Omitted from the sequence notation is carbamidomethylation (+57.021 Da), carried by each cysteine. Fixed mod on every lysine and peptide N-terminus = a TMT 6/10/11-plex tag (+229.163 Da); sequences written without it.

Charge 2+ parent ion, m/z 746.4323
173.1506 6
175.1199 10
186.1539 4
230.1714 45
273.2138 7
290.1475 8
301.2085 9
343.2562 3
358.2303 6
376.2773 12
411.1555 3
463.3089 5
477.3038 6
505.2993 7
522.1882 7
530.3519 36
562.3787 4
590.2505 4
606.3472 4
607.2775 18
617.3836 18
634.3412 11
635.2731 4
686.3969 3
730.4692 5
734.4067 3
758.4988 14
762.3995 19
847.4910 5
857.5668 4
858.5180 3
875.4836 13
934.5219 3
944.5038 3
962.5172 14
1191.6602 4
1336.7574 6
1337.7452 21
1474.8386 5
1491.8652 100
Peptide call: AGFEQLSPGK
Estimated probability: 0.99
Monoisotopic mass: 1490.8499 Da
Share of listed intensity explained: 72%
Protein: Cytochrome c1 (qcrC, Q0K6A7)
Protein positions: 180-189
Observed mass: 1490.850 Da
Order not fixed by the main ion series: P8-G9
Marked peaks: 230.1714: tag ion; 273.2138: a1; 301.2085: b1; 358.2303: b2; 376.2773: y1; 477.3038: a3; 505.2993: b3; 530.3519: y3; 606.3472: a4; 617.3836: y4; 634.3412: b4; 730.4692: y5; 734.4067: a5; 762.3995: b5; 847.4910: a6; 875.4836: b6; 934.5219: a7; 944.5038: b7-H2O; 962.5172: b7; 1191.6602: y9; 1491.8652: prec

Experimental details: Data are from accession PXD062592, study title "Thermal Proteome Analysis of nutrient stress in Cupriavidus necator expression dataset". The biological source of the sample is Cupriavidus necator H16. Recorded for this sample: strain: H16; material: cells. Peptides were produced with trypsin as the protease. The mass spectrometer was Q Exactive. These are deconvoluted peaks, so an ion of higher charge, the precursor included, can appear at its 1+ m/z.